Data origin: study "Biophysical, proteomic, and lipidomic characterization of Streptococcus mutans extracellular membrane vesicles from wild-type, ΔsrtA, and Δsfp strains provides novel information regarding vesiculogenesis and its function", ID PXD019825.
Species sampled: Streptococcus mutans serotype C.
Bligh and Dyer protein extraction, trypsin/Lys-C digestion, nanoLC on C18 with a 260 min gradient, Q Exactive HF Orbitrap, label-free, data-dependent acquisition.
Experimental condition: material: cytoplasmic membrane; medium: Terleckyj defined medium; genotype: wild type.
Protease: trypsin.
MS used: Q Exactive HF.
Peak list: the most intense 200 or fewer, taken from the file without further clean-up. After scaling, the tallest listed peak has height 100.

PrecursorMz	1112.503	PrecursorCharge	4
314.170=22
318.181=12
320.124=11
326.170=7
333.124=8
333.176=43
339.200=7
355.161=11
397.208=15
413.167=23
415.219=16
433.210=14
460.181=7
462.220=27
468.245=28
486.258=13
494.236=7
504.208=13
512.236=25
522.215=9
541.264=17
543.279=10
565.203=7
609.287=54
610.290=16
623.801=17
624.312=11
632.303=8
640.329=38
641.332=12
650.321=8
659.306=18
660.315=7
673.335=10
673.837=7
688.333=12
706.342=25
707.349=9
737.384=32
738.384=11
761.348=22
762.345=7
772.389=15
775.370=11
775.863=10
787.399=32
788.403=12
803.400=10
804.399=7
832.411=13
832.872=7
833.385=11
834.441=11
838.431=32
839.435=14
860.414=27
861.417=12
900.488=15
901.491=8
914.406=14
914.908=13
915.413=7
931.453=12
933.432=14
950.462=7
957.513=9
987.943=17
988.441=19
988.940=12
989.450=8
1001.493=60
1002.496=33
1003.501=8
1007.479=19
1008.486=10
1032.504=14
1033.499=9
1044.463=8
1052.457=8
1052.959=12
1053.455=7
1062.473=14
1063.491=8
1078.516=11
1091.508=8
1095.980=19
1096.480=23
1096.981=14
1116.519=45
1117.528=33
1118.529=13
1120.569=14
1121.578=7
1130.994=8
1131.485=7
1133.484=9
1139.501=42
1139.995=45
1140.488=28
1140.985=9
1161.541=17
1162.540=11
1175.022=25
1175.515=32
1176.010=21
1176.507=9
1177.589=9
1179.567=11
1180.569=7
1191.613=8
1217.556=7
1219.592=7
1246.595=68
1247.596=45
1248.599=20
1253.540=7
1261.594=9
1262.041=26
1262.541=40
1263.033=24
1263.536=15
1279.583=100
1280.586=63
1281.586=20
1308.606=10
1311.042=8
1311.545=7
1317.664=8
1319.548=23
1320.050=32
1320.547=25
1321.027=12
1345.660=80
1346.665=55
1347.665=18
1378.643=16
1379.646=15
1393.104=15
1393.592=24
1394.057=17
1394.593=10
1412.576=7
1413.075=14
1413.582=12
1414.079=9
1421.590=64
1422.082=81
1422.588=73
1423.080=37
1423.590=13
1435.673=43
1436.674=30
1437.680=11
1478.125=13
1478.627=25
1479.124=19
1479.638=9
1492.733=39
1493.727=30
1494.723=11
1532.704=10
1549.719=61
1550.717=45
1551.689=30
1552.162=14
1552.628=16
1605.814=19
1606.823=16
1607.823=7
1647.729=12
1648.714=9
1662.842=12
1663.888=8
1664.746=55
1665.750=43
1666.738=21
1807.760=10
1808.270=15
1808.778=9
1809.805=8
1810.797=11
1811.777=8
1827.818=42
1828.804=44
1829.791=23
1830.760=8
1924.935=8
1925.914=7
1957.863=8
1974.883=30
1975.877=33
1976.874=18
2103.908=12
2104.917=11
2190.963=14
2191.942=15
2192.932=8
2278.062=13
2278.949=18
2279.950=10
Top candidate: AIETAGYKPGEEVFLGFDC(+71.04)ASSEFYDNGVYDYTKFEGEK
Est. probability: 90%
Modifications: propionamide on C19
Chemical formula: C202H284N44O68S
Calculated monoisotopic mass: 4445.9838 Da
Share of listed intensity explained: 75%
Cleavages seen: 31 of 38
Source protein: Enolase (eno, Q8DTS9)
Order taken from the database: A1-E3, P9-E12, G37-K39
Explained peaks: 1279.583 is y10+, 1422.082 is y24++ iso1, 1345.660 is b13+, 1422.588 is y24++ iso2, 1246.595 is b12+, 1421.590 is y24++, 1280.586 is y10+ iso1, 1549.719 is y13+, 1001.493 is y8+, 1346.665 is b13+ iso1, 1664.746 is y14+, 609.287 is y5+, 1550.717 is y13+ iso1, 1139.995 is y19++ iso1, 1116.519 is y9+, 1247.596 is b12+ iso1, 1435.673 is y12+, 333.176 is y3+, 1665.750 is y14+ iso1, 1827.818 is y15+, 1139.501 is y19++, 1262.541 is y21++ iso1, 1492.733 is b14+, 1423.080 is y24++ iso3, 1002.496 is y8+ iso1, 1117.528 is y9+ iso1, 1975.877 is y16+ iso1, 838.431 is y7+, 1320.050 is y22++ iso1, 1175.515 is y20++ iso1, 737.384 is y6+, 1974.883 is y16+, 1436.674 is y12+ iso1, 1493.727 is b14+ iso1, 1551.689 is y26++, 468.245 is b5-H2O+, 1140.488 is y19++ iso2, 462.220 is y4+, 1262.041 is y21++, 512.236 is PGEEV internal, 1478.627 is y25++ iso1, 1320.547 is y22++ iso2, 1175.022 is y20++, 706.342 is b7+, 1263.033 is y21++ iso2, 413.167 is PGEE internal, 1319.548 is y22++, 1096.480 is y18++ iso1, 314.170 is b3+, 1176.010 is y20++ iso2, 1281.586 is y10+ iso2, 1248.599 is b12+ iso2, 988.441 is y16++ iso1, 1605.814 is b15+, 1095.980 is y18++, 1479.124 is y25++ iso2, 659.306 is PGEEVF internal, 1976.874 is y16+ iso2, 1347.665 is b13+ iso2, 987.943 is y16++, 623.801 is b12++, 1378.643 is y11+, 415.219 is b4+, 610.290 is y5+ iso1, 1606.823 is b15+ iso1, 397.208 is b4-H2O+, 1263.536 is y21++ iso3, 1379.646 is y11+ iso1, 1393.104 is y23++, 1413.075 is y24-NH3++, 914.406 is y15++, 1096.981 is y18++ iso2, 839.435 is y7+ iso1, 2190.963 is y18+, 433.210 is LGFD internal, 1478.125 is y25++, 486.258 is b5+, 1118.529 is y9+ iso2, 914.908 is y15++ iso1, 1413.582 is y24-NH3++ iso1, 2103.908 is y17+, 1052.959 is y17++ iso1, 1662.842 is b16+, 318.181 is FLG internal, 1647.729 is y14-NH3+, 688.333 is b7-H2O+, 988.940 is y16++ iso2, 2104.917 is y17+ iso1, 1437.680 is y12+ iso2, 738.384 is y6+ iso1, 1810.797 is y15-NH3+, 1494.723 is b14+ iso2, 320.124 is GFD internal, 775.370 is y13++, 834.441 is b8+, 673.335 is b13++, 803.400 is b15++, 543.279 is b6+, 1532.704 is y13-NH3+, 1176.507 is y20++ iso3, 1414.079 is y24-NH3++ iso2, 1140.985 is y19++ iso3, 1479.638 is y25++ iso3, 707.349 is b7+ iso1, 1924.935 is b18+, 1317.664 is a13+, 989.450 is y16++ iso3, 1052.457 is y17++, 1130.994 is y19-NH3++, 1809.805 is y15-H2O+, 1957.863 is y16-NH3+, 333.124 is C(+71.04)AS internal, 1311.042 is y22-NH3++, 1003.501 is y8+ iso2, 1311.545 is y22-NH3++ iso1, 1053.455 is y17++ iso2, 1607.823 is b15+ iso2, 1412.576 is y24-H2O++, 832.872 is y14++, 915.413 is y15++ iso2, 673.837 is b13++ iso1, 660.315 is PGEEVF internal iso1, 1253.540 is y21-NH3++